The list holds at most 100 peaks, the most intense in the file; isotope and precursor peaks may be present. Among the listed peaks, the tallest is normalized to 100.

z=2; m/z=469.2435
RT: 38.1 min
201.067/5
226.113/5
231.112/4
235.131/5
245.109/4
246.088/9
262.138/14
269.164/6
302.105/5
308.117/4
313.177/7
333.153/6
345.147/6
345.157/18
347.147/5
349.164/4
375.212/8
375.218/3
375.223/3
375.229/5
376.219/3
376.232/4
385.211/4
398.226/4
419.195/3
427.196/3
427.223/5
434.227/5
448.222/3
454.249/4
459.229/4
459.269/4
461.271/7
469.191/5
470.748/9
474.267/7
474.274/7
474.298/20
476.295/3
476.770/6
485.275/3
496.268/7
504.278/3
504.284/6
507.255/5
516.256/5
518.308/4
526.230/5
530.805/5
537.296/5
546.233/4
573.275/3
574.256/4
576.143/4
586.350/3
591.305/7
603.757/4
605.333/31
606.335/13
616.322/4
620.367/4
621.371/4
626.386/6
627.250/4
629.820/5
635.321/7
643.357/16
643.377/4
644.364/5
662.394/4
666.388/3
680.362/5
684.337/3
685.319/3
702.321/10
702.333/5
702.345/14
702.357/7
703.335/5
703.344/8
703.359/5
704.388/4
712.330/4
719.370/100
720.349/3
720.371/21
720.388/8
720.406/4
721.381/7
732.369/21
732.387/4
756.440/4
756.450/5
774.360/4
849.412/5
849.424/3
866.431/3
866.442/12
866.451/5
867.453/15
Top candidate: AFNMVLDK, 0.99
Molecular formula: C42H68N10O12S
Error: -1.5 ppm
Explained intensity: 40%
Backbone bonds with an ion: 6 of 7
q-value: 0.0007
Assignments: y2-17 (245.109), y2 (262.138), b3 (333.153), int NMV (345.157), y3 (375.223), int MVLD (459.229), y4 (474.298), b5-17 (546.233), y5 (605.333), y5 M+1 (606.335), y6-17 (702.345), y6-17 M+1 (703.344), y6 (719.370), y6 M+1 (720.371), y6 M+2 (721.381), b7-17 (774.360), y7-17 (849.412), y7 (866.442)

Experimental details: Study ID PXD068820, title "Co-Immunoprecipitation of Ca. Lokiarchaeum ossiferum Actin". The sample originates from Candidatus Lokiarchaeum ossiferum. Recorded for this sample: material: formaldehyde-crosslinked cell lysate; treatment: anti-Lokiactin antibody pull-down; extract: immunoprecipitation, on-bead digest. The protease here was trypsin. The experiment used timsTOF HT as its mass spectrometer.